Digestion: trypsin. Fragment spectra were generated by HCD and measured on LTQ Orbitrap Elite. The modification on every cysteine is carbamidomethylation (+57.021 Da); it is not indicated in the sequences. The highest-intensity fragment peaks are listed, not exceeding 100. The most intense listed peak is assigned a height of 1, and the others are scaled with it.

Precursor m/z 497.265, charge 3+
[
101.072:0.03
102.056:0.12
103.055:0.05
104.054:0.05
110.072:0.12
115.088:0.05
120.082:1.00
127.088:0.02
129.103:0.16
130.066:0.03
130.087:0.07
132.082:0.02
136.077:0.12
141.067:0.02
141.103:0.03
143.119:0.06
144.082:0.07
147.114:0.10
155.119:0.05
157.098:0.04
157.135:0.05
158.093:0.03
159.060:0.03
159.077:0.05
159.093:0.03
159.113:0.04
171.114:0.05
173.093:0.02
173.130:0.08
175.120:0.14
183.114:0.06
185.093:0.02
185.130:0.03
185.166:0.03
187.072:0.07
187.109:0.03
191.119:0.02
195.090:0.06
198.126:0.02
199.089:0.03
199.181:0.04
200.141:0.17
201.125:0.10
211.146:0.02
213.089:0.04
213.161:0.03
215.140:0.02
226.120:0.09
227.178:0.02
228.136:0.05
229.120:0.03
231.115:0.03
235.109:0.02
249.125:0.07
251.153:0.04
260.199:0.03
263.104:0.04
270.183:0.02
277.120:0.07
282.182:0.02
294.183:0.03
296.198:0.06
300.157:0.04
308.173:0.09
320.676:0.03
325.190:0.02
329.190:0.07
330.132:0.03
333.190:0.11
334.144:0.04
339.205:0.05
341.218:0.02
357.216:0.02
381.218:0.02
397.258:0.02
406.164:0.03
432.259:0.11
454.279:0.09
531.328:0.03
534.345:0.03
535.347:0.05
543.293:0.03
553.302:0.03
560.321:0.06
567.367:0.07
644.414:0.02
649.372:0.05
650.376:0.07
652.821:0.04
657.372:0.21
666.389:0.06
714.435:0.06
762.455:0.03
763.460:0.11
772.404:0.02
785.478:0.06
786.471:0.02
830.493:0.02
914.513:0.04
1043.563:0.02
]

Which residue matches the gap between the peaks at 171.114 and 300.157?
The gap equals 129.043 and corresponds to glutamate (E), which has a residue mass of 129.043.

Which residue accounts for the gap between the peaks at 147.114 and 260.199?
A difference of 113.085 is observed; it matches leucine or isoleucine (L/I), residue mass 113.084.

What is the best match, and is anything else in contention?
IGEFEEAFLGHLK, 0.99

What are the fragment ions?
ion	m/z
immonium F	120.082
y1-H2O	129.103
immonium H	110.072
immonium E	102.056
y1	147.114
y4	454.279
internal-LGH	308.173
y5	567.367
y1-NH3	130.087
y6	714.435
y7	785.478
a2	143.119
b2	171.114
b3	300.157
y8	914.513
internal-GEF	334.144
y2	260.199
internal-EEA	330.132
internal-EFE	406.164
y9	1043.563
y3	397.258

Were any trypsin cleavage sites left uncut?
None present.